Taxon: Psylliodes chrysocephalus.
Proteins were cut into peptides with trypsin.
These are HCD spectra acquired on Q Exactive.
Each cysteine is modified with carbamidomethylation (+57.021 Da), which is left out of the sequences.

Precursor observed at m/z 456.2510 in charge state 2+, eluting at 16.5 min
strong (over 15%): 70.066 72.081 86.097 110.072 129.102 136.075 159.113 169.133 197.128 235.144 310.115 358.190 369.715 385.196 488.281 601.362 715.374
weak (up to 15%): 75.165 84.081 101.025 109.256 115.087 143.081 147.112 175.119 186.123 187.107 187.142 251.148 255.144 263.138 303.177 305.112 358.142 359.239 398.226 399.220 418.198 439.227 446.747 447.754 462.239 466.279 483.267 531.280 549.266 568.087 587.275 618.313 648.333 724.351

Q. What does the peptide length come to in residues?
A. Peptide length = 8 residues.

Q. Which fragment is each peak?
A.
ion	m/z
y1	175.12
y2	303.18
y4	531.28
y5	618.31
y6	715.37
y6^2	358.19
b2	197.13
a2	169.13
int. SV-28	159.11
int. SV	187.11
imm P	70.07
imm V	72.08

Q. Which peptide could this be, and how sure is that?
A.
#1 PVPSVEQR | highly likely

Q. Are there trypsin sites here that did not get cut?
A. None were missed.

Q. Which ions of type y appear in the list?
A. y1, y2, y4, y5 and y6.

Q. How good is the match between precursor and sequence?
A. That is an error of +0.2 ppm, since the calculated m/z is 456.2509.